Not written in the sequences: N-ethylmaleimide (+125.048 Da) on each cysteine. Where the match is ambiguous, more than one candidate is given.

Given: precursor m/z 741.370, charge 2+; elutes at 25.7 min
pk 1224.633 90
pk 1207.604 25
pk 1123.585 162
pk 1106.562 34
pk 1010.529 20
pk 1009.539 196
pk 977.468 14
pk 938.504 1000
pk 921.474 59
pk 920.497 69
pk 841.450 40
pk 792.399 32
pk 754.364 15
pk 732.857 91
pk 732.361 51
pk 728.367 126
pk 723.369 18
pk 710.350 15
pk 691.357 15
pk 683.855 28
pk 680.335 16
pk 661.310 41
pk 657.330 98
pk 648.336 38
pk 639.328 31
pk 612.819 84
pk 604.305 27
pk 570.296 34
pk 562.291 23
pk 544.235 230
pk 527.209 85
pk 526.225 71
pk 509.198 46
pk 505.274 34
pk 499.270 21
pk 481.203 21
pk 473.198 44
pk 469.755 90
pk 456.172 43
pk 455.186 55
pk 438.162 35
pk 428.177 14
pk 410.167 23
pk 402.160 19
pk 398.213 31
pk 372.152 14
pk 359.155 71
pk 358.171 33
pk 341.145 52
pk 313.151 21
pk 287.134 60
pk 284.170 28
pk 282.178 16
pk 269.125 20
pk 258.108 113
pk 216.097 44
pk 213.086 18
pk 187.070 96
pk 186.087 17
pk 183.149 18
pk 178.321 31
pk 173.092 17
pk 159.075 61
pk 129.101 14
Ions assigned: 284.170 [y2], 398.213 [y3], 570.296 [y5], 657.330 [y6], 728.367 [y7], 841.450 [y8], 938.504 [y9], 469.755 [y9^2+], 1009.539 [y10], 505.274 [y10^2+], 1123.585 [y11], 562.291 [y11^2+], 1224.633 [y12], 612.819 [y12^2+], 648.336 [y13^2+], 683.855 [y14^2+], 187.070 [b2], 258.108 [b3], 359.155 [b4], 473.198 [b5], 544.235 [b6], 754.364 [b8], 129.101 [y1-18], 710.350 [y7-18], 920.497 [y9-18], 921.474 [y9-17], 1106.562 [y11-17], 1207.604 [y12-17], 604.305 [y12-17^2+], 341.145 [b4-18], 455.186 [b5-18], 456.172 [b5-17], 526.225 [b6-18], 527.209 [b6-17], 159.075 [a2], 732.361 [precursor-18^2+], 732.857 [precursor-17^2+], 173.092 [AT internal], 186.087 [NA internal], 216.097 [TN internal], 269.125 [ATN-18 internal], 282.178 [API internal], 287.134 [ATN internal], 358.171 [AATN internal]
ID: DAATNAPIASATNHK (99%)
Molecular formula: C61H100N20O23
Theoretical neutral mass: 1480.7270 Da
Taxon: Rhodotorula toruloides
Specificity: one end was not made by the enzyme
Residues whose order the peaks leave open: A11-T12, H14-K15

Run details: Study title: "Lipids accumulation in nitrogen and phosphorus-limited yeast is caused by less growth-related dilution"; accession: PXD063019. The study covers Yarrowia lipolytica and Rhodotorula toruloides. Enzyme: trypsin. Fragmentation mode: HCD.